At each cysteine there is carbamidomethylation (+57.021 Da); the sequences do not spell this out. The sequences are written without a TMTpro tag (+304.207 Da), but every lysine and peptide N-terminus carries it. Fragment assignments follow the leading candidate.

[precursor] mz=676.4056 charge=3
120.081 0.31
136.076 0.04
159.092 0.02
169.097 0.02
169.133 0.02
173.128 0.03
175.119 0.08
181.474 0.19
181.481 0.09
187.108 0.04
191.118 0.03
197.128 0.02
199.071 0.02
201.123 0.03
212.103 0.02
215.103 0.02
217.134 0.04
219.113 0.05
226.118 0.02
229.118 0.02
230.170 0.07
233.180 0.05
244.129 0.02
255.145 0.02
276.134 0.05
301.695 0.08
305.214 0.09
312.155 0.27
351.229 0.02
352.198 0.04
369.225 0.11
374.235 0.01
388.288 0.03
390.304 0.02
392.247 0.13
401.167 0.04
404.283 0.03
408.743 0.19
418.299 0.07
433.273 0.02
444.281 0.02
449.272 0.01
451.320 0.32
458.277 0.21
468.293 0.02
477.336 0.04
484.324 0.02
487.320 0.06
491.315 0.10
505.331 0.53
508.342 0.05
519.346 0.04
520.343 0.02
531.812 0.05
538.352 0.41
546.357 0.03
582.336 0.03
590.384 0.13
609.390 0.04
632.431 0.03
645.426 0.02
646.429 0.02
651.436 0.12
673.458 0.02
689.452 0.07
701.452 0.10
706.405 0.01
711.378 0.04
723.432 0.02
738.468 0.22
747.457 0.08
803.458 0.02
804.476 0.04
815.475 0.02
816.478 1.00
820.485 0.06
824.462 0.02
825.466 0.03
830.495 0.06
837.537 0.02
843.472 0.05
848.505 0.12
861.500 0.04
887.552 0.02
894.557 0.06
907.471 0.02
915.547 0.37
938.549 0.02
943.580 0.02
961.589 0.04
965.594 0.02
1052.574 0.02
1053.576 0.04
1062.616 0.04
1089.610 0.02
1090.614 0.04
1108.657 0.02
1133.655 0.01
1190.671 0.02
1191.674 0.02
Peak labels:
120.081,imm F
169.097,int(VS-H2O)
169.133,int(PV-CO)
173.128,int(SL-CO)
187.108,int(VS)
191.118,int(FA-CO)
197.128,int(PV)
201.123,int(SL)
215.103,int(VD)
219.113,int(FA)
226.118,int(GVS-H2O)
244.129,int(GVS)
276.134,int(FAG)
305.214,whole tag
312.155,int(PVD)
392.247,b1
451.320,y1
477.336,a2
487.320,b2-H2O
505.331,b2
520.343,y2-H2O
538.352,y2
651.436,y3
673.458,a4
701.452,b4
738.468,y4
816.478,b5
837.537,y5
887.552,a6
894.557,y6
915.547,b6
965.594,y7
1062.616,b7
1133.655,b8
1190.671,b9
1191.674,b9 isotope
Hits:
1. SLPVDVFAGVSLSK: very high
Precursor mass error: -0.5 ppm
Intensity explained: 60%
Backbone bonds with an ion: 12 of 13
Order taken from the database: P3-V4

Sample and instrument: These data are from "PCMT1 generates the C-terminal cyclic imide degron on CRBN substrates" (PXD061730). Species in the dataset: Homo sapiens and Mus musculus. The study tests whether the enzyme PCMT1 forms the C-terminal cyclic imide degron recognised by cereblon (CRBN), and how PCMT1 and CRBN regulate substrates such as GLUL and PPA1. The deposited runs are high-pH fractions of one TMT-multiplexed proteome of hippocampus from wild-type and Crbn knockout mice, with 4 mice per genotype. Sample conditions: run type: fraction series; material: hippocampus; tmt channels: wild type and Crbn knockout mice (4 each); fraction: 7. The enzyme used for digestion was trypsin. Recorded with HCD fragmentation (instrument: Orbitrap Eclipse).